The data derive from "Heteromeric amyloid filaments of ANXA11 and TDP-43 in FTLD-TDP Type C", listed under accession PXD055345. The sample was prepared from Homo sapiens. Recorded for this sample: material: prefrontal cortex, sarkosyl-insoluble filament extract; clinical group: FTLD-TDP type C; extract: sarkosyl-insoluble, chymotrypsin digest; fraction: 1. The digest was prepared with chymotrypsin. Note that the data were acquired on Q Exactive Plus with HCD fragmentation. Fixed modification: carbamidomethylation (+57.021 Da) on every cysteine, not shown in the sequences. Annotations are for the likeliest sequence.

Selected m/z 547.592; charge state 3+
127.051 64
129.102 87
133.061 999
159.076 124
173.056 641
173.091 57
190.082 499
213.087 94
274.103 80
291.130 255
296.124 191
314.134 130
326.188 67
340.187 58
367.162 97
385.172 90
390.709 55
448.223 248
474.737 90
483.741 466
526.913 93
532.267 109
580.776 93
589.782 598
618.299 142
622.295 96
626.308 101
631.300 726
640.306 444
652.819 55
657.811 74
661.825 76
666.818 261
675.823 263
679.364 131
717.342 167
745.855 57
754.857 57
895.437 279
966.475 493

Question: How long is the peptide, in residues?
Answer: 16 residues long.

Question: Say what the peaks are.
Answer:
mz,ion
133.06,y1
190.08,y2
291.13,y3
679.36,b6
340.19,b6++
390.71,b7++
895.44,b8
448.22,b8++
966.48,b9
483.74,b9++
532.27,b10++
589.78,b11++
640.31,b12++
675.82,b13++
754.86,b15++
173.06,y2-NH3
274.10,y3-NH3
474.74,b9-H2O++
580.78,b11-H2O++
631.30,b12-H2O++
666.82,b13-H2O++
717.34,b14-H2O++
745.86,b15-H2O++
159.08,internal TG
173.09,internal TA
213.09,internal PD
296.12,internal PDT-H2O
314.13,internal PDT
385.17,internal TDAP

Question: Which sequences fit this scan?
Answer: IQRGSHTDAPDTATGN (prob. 99%)

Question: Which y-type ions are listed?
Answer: y1, y2 and y3.

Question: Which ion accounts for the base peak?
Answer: Peak at m/z 133.061, assigned y1: the last residue (N), charge 1+.

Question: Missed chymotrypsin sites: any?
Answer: The peptide contains none.